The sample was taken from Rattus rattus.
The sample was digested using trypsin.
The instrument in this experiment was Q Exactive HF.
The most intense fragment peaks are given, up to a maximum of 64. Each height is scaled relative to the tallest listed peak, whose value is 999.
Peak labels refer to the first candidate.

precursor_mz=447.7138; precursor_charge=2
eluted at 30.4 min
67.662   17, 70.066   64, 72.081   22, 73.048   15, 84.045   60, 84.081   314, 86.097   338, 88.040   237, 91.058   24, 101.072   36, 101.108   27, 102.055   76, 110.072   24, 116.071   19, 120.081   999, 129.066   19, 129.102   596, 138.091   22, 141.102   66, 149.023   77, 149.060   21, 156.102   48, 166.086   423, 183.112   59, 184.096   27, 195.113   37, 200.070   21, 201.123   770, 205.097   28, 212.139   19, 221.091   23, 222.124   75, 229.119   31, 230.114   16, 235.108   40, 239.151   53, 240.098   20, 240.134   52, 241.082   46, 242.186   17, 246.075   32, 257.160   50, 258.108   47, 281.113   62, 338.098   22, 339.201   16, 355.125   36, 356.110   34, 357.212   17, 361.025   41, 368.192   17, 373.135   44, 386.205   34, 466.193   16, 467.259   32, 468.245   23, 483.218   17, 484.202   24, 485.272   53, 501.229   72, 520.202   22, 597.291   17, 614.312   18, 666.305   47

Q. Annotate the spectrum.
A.
mz,ion
84.045,imm(E-H2O)
84.081,imm(K-NH3)
86.097,imm(L/I)
88.040,a1
101.072,imm(Q)
101.108,imm(K)
102.055,imm(E)
120.081,imm(F)
166.086,y1
201.123,a2
229.119,b2
230.114,internal-QE-CO
240.098,internal-QE-H2O
242.186,internal-LK
257.160,internal-KQ
258.108,internal-QE
281.113,y2
339.201,b3-H2O
355.125,internal-QED-H2O
357.212,b3
368.192,internal-KQE-H2O
373.135,internal-QED
386.205,internal-KQE
467.259,b4-H2O
468.245,b4-NH3
485.272,b4
501.229,internal-KQED
520.202,y4-H2O
597.291,b5-NH3
614.312,b5
666.305,y5

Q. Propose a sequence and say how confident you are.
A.
1. DLKQEDF (prob. 0.95)

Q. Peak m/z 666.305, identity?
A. m/z 666.305 = y5; the last 5 residues (KQEDF), charge 1+.